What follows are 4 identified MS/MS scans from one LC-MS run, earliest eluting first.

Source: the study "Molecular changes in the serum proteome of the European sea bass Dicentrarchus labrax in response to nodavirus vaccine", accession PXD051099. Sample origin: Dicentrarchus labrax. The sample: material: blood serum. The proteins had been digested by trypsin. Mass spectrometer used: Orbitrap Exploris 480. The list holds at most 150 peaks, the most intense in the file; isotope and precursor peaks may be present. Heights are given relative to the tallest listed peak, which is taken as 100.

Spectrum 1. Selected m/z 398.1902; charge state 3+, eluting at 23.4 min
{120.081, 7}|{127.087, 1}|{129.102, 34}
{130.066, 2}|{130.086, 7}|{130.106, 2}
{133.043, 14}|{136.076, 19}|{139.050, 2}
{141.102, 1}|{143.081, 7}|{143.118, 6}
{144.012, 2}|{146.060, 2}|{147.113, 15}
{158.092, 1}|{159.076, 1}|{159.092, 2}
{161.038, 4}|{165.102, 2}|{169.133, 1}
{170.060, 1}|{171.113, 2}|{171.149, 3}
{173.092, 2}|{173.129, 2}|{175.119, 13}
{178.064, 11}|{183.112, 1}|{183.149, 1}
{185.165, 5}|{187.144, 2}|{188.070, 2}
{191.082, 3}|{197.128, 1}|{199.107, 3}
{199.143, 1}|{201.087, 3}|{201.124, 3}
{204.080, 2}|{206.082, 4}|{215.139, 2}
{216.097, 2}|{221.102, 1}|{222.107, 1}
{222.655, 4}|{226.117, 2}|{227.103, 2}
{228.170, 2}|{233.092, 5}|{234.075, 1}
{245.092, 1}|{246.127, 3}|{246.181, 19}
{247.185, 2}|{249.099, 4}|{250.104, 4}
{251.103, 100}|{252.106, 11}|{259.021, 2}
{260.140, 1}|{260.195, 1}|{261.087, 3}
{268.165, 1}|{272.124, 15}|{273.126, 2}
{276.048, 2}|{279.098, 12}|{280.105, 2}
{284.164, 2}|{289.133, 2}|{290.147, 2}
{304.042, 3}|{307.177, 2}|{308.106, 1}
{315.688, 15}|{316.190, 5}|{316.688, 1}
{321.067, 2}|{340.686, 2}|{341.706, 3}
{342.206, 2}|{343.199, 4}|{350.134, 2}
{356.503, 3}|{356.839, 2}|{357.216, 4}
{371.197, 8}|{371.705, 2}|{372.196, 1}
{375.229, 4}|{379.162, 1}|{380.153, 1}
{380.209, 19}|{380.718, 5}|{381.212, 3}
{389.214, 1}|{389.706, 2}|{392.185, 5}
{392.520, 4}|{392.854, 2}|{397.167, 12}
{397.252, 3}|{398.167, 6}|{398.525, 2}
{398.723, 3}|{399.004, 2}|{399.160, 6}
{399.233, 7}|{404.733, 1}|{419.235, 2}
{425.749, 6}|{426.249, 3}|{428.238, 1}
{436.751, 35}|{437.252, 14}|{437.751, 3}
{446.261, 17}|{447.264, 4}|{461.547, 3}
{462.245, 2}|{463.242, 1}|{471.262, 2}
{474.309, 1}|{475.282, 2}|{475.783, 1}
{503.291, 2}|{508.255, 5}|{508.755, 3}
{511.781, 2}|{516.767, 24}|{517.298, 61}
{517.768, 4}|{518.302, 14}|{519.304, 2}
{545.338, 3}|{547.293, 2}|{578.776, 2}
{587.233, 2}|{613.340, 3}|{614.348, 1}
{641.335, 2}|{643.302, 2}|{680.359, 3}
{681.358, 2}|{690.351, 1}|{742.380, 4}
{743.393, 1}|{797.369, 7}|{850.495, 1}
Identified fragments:
m/z 175.119: y(1) +R
m/z 222.655: y(3) 2+ +RL
m/z 315.688: y(5) 2+ +GE
m/z 380.209: y(6) 2+ +E
m/z 436.751: y(7) 2+ +L
m/z 516.767: y(8) 2+ +C[Carbamidomethyl]
m/z 321.067: b(2) +C[Carbamidomethyl]C[Carbamidomethyl]
m/z 158.092: y(1)-NH3
m/z 613.340: y(5)-NH3
m/z 307.177: y(5)-NH3 2+
m/z 742.380: y(6)-NH3
m/z 428.238: y(7)-NH3 2+
m/z 508.255: y(8)-NH3 2+
m/z 133.043: a(1)
m/z 392.185: precursor-H2O 3+
m/z 399.233: int(ERL)
m/z 316.190: y(5) 2+ iso1
m/z 316.688: y(5) 2+ iso2
m/z 392.520: precursor-H2O 3+ iso1
m/z 392.854: precursor-H2O 3+ iso2
m/z 437.252: y(7) 2+ iso1
m/z 437.751: y(7) 2+ iso2
m/z 508.755: y(8)-NH3 2+ iso1
m/z 614.348: y(5)-NH3 iso1
Candidate peptides:
  C[Carbamidomethyl]C[Carbamidomethyl]LEGERLR 99%
Formula: C46H81N17O16S2
Observed mass: 1191.549 Da

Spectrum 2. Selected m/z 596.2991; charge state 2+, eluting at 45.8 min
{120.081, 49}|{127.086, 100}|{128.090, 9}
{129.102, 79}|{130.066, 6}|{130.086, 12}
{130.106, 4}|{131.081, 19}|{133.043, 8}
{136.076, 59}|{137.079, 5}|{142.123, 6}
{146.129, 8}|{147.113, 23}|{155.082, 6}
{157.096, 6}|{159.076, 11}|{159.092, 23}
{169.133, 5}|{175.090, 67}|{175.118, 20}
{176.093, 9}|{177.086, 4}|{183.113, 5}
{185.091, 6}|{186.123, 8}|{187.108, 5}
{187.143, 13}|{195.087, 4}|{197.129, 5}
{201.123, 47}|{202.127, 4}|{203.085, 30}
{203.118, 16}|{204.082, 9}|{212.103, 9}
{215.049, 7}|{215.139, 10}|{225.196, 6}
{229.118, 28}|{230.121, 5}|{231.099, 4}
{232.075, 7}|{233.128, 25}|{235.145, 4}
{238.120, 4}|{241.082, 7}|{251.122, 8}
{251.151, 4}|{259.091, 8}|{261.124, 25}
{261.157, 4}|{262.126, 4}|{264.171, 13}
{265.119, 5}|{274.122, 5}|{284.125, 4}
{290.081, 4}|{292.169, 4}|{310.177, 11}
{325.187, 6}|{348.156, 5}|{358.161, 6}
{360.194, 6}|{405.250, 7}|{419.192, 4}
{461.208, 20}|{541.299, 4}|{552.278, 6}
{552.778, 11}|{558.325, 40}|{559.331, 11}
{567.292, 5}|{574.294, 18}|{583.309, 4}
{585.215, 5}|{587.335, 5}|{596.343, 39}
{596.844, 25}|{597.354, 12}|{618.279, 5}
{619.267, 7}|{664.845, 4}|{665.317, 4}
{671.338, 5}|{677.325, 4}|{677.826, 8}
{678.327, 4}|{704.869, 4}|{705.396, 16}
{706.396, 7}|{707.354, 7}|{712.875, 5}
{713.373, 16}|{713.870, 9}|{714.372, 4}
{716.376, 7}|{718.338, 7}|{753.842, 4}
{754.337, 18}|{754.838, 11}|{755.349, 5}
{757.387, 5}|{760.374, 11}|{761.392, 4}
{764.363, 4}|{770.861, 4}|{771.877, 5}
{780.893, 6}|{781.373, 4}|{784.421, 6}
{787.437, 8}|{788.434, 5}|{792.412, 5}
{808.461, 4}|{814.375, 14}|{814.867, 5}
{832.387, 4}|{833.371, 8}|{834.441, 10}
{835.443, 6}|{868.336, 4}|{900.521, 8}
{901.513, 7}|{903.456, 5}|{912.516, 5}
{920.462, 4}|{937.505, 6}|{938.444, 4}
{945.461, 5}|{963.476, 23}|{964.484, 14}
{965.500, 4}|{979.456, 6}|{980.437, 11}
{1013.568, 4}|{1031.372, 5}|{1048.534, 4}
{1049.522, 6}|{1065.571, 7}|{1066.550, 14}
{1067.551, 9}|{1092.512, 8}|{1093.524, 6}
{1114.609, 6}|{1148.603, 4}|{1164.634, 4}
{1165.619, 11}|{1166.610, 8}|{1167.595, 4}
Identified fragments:
m/z 147.113: y(1) +K
m/z 558.325: y(5)
m/z 705.396: y(6) +F
m/z 834.441: y(7) +E
m/z 963.476: y(8) +E
m/z 1092.512: y(9) +E
m/z 229.118: b(2) +VE
m/z 358.161: b(3) +E
m/z 129.102: y(1)-H2O
m/z 130.086: y(1)-NH3
m/z 541.299: y(5)-NH3
m/z 945.461: y(8)-H2O
m/z 201.123: a(2)
m/z 325.187: int(PNL)
m/z 120.081: immonium F
m/z 130.106: y(1)-H2O iso1
m/z 202.127: a(2) iso1
m/z 230.121: b(2) iso1
m/z 559.331: y(5) iso1
m/z 706.396: y(6) iso1
m/z 835.443: y(7) iso1
m/z 964.484: y(8) iso1
m/z 1093.524: y(9) iso1
Candidate peptides:
  VEEEFPNLSK 99%
Formula: C53H82N12O19
Observed mass: 1190.584 Da

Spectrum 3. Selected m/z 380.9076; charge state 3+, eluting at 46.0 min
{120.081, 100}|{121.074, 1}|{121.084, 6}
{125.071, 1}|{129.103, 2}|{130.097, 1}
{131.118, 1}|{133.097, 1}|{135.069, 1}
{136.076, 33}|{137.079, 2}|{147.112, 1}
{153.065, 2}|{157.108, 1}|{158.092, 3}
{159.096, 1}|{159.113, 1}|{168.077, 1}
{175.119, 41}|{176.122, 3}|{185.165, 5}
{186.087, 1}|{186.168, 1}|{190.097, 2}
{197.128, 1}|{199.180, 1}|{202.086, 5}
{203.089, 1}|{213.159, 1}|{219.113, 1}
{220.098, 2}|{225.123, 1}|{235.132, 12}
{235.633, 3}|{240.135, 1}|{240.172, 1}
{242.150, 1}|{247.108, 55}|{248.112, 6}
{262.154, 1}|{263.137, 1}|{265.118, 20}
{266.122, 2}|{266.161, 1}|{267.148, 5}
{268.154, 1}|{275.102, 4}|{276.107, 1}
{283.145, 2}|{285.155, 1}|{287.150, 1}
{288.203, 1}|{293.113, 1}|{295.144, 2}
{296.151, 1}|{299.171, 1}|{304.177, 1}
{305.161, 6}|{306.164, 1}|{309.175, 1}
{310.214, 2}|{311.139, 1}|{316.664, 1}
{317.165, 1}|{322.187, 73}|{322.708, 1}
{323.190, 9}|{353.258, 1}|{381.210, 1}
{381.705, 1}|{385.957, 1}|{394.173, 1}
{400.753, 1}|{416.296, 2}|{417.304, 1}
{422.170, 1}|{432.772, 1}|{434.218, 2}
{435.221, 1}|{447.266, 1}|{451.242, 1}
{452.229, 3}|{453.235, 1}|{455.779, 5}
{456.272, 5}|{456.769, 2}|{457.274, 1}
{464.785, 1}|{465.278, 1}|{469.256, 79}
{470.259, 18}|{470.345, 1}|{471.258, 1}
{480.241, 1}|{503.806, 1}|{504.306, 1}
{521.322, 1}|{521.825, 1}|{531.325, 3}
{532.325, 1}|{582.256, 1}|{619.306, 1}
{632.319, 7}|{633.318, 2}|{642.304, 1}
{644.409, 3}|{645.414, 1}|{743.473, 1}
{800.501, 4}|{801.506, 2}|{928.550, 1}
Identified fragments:
m/z 175.119: y(1) +R
m/z 288.203: y(2) +I
m/z 416.296: y(3) +K
m/z 531.325: y(4) +D
m/z 644.409: y(5) +L
m/z 322.708: y(5) 2+
m/z 743.473: y(6) +V
m/z 800.501: y(7) +G
m/z 400.753: y(7) 2+
m/z 928.550: y(8) +Q
m/z 464.785: y(8) 2+
m/z 521.322: y(9) 2+ +L
m/z 213.159: b(2) +VL
m/z 157.108: y(1)-H2O
m/z 158.092: y(1)-NH3
m/z 455.779: y(8)-H2O 2+
m/z 456.272: y(8)-NH3 2+
m/z 185.165: a(2)
m/z 159.096: y(1)-NH3 iso1
m/z 176.122: y(1) iso1
m/z 186.168: a(2) iso1
m/z 456.769: y(8)-NH3 2+ iso1
m/z 457.274: y(8)-NH3 2+ iso2
m/z 521.825: y(9) 2+ iso1
m/z 532.325: y(4) iso1
m/z 645.414: y(5) iso1
m/z 801.506: y(7) iso1
Candidate peptides:
  VLQGVLDKIR 90%
Formula: C51H93N15O14
Observed mass: 1139.701 Da

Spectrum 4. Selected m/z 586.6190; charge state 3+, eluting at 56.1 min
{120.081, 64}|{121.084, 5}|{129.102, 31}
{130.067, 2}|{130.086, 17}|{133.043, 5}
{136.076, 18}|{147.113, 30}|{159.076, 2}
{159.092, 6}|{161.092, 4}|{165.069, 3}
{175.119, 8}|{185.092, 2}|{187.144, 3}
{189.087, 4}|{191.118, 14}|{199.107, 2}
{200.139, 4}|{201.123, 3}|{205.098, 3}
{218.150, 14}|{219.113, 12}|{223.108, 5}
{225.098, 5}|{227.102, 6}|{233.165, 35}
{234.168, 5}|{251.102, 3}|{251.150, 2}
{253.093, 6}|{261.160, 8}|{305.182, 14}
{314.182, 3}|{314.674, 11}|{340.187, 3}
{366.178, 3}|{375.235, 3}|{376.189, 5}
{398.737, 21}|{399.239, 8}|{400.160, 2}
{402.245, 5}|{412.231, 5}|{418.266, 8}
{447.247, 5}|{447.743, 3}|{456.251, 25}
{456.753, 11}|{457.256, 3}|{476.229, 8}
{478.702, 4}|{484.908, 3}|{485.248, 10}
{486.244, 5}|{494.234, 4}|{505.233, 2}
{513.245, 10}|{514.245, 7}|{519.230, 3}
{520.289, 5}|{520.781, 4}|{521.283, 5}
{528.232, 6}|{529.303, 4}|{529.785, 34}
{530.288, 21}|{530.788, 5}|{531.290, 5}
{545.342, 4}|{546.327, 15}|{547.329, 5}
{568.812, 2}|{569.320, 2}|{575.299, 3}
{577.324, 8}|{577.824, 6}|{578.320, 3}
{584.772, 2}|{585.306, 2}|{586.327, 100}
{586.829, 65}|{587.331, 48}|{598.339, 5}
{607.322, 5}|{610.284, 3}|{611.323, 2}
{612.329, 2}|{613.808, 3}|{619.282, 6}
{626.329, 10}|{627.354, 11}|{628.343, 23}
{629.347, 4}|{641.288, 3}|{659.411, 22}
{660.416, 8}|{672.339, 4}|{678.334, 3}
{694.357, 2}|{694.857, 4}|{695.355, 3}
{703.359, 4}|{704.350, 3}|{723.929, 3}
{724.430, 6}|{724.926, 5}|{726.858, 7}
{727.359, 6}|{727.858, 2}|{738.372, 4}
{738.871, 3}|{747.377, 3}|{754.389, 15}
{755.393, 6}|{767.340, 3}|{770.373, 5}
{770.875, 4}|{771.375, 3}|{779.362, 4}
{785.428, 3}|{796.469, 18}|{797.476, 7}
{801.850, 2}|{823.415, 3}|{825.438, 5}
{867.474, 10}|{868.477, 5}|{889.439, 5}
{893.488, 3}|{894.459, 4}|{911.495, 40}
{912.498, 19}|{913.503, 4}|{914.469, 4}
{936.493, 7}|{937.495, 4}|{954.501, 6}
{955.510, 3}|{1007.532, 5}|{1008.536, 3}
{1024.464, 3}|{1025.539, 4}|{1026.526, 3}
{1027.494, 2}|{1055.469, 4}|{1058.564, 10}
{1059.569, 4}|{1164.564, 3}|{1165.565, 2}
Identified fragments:
m/z 175.119: y(1) +R
m/z 476.229: y(4) +PM[Oxidation]G
m/z 575.299: y(5) +V
m/z 703.359: y(6) +Q
m/z 889.439: y(7) +W
m/z 613.808: y(10) 2+ +LSH
m/z 678.334: y(11) 2+ +E
m/z 726.858: y(12) 2+ +P
m/z 484.908: y(12) 3+
m/z 770.373: y(13) 2+ +S
m/z 219.113: b(2) +FA
m/z 412.231: y(4)-CH4SO
m/z 825.438: y(7)-CH4SO
m/z 505.233: y(8)-NH3 2+
m/z 694.857: y(12)-CH4SO 2+
m/z 738.372: y(13)-CH4SO 2+
m/z 191.118: a(2)
m/z 120.081: immonium F
m/z 159.092: immonium W
m/z 121.084: immonium F iso1
m/z 695.355: y(12)-CH4SO 2+ iso1
m/z 727.359: y(12) 2+ iso1
m/z 727.858: y(12) 2+ iso2
m/z 738.871: y(13)-CH4SO 2+ iso1
m/z 770.875: y(13) 2+ iso1
m/z 771.375: y(13) 2+ iso2
Candidate peptides:
  FASPELSHWQVPM[Oxidation]GR 99%
Formula: C79H116N22O22S
Observed mass: 1756.835 Da